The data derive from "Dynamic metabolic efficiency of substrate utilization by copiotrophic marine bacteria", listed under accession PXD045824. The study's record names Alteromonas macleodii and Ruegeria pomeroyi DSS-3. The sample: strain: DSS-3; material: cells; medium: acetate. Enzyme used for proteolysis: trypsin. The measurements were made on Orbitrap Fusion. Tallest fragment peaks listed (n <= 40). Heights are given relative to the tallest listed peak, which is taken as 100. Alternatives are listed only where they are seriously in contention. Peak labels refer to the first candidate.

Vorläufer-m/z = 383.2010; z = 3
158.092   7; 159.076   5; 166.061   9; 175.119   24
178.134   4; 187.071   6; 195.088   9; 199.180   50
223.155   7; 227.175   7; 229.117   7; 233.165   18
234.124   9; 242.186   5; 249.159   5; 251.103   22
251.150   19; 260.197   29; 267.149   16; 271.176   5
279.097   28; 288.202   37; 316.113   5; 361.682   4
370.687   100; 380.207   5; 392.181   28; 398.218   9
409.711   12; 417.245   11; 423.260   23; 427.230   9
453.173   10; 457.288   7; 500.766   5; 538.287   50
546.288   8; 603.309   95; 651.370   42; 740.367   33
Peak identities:
175.12: y1
288.20: y2
417.25: y3
546.29: y4
603.31: y5
740.37: y6
370.69: y6++
427.23: y7++
500.77: y8++
158.09: y1-NH3
271.18: y2-NH3
361.68: y6-H2O++
267.15: a2
159.08: int. GE-CO
187.07: int. GE
195.09: int. HG
223.16: int. LH-CO
251.15: int. LH
316.11: int. GEE
398.22: int. FLH
453.17: int. HGEE
Leading candidate: FFLHGEELR [0.99]
Theoretical neutral mass: 1146.5822 Da
Intensity explained: 54%
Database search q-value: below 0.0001
Species: Ruegeria pomeroyi
Measured neutral mass: 1146.581 Da
Order taken from the database: none